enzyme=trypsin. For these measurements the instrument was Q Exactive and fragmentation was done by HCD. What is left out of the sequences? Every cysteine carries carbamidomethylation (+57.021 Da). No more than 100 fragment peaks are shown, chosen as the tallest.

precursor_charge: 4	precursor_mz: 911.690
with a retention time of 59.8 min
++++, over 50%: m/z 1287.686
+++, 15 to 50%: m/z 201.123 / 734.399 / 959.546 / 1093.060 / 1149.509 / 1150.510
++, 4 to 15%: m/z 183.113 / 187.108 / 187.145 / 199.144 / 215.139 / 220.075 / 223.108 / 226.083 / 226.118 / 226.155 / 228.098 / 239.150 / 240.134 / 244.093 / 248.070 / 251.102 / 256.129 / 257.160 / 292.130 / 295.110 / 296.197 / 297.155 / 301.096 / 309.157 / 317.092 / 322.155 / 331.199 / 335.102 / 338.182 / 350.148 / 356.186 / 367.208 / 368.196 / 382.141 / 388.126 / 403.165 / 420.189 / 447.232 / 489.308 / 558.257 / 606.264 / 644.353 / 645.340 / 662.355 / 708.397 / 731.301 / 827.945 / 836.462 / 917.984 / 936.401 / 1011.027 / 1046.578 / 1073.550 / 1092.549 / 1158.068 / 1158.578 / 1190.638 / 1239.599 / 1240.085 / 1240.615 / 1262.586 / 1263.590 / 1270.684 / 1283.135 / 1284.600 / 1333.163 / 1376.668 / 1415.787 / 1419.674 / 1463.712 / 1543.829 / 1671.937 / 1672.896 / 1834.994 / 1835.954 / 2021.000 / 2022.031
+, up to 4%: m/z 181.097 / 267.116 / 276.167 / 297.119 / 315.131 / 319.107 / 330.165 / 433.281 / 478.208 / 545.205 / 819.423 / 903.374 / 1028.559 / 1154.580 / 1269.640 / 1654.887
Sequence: VTISCSASSSVSYMYWYQQKPGSSPKPWIYR
How sure: 0.99
PTMs: only the fixed ones
Theoretical neutral mass: 3642.7276 Da
Explained intensity: 64%
Bond coverage: 17 of 30
Order taken from the database: V1-T2, I3-S8, S9-V11, G22-S23, P25-K26, P27-I29, Y30-R31
Assignments: 183.113 [b2-H2O], 187.108 [internal SV], 187.145 [internal TI-CO], 201.123 [b2], 215.139 [internal TI], 220.075 [internal SC-CO], 223.108 [internal SY-CO], 226.155 [internal KP], 248.070 [internal SC], 251.102 [internal SY], 257.160 [internal QK], 267.116 [internal YM-CO], 292.130 [internal YQ], 295.110 [internal YM], 296.197 [b3-H2O], 301.096 [internal CSA-H2O], 317.092 [internal SCS-H2O], 319.107 [internal CSA], 322.155 [internal YW-CO], 335.102 [internal SCS], 338.182 [y2], 350.148 [internal YW], 382.141 [internal SYM], 420.189 [internal YQQ], 478.208 [internal WYQ], 545.205 [internal SYMY], 606.264 [internal WYQQ], 644.353 [y11++], 708.397 [y12++], 734.399 [y5], 827.945 [y14-NH3++], 836.462 [y14++], 917.984 [y15++], 959.546 [y7], 1011.027 [y16++], 1028.559 [y8-H2O], 1046.578 [y8], 1092.549 [y17++], 1093.060 [y17++ 13C], 1158.068 [y18++], 1158.578 [y18++ 13C], 1190.638 [y10], 1239.599 [y19++], 1283.135 [y20++], 1287.686 [y11], 1415.787 [y12], 1419.674 [y23++], 1543.829 [y13], 1654.887 [y14-NH3], 1834.994 [y15], 2021.000 [y16]